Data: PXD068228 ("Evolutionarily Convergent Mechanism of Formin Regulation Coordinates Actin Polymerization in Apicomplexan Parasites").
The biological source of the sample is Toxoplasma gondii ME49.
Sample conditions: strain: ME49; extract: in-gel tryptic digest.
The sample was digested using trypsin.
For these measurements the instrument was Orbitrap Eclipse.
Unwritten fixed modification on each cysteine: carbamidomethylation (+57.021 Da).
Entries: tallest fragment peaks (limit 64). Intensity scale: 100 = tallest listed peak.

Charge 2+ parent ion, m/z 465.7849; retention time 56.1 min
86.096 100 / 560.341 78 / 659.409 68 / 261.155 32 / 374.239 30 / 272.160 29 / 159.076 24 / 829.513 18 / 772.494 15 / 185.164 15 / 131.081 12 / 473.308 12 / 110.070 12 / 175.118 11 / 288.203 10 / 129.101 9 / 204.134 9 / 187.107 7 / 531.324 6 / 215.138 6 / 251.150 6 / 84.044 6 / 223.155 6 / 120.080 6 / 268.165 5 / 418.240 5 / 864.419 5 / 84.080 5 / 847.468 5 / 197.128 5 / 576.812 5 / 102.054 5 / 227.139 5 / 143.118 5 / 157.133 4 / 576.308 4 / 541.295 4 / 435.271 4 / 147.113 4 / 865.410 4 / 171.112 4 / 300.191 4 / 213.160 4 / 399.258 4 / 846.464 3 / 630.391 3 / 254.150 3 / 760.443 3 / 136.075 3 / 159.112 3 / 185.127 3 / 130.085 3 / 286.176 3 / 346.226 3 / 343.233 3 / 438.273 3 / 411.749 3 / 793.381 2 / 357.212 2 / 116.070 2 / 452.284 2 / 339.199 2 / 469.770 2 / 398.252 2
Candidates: {"TGLVSVLGGK": 0.99}
PTMs: none | Molecular formula: C41H75N11O13 | Precursor error: +0.7 ppm | Bonds covered: 9 of 9 | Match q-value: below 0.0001 | Source protein: Glycerol-3-phosphate dehydrogenase (TGME49_263730, S8GML9)
Assigned peaks:
84.08	immonium K-NH3
86.10	immonium L/I
129.10	y1-H2O+
130.09	y1-NH3+
131.08	a2+
143.12	internal GL-CO
147.11	y1+
159.08	b2+
171.11	internal GL
185.16	internal LV-CO
187.11	y2-NH3+
204.13	y2+
213.16	internal LV
254.15	b3-H2O+
261.16	y3+
268.17	internal VSV-H2O
272.16	b3+
286.18	internal VSV
300.19	internal LVS
357.21	y4-NH3+
374.24	y4+
399.26	internal LVSV
473.31	y5+
560.34	y6+
659.41	y7+
772.49	y8+
829.51	y9+
Further peaks fit a co-eluting peptide: HLLAISEVIKDR [z=3] - y1+ 175.12, b2+ 251.15, y3+ 418.24, b4+ 435.27, y4+ 531.32, y5+ 630.39, y7+ 846.46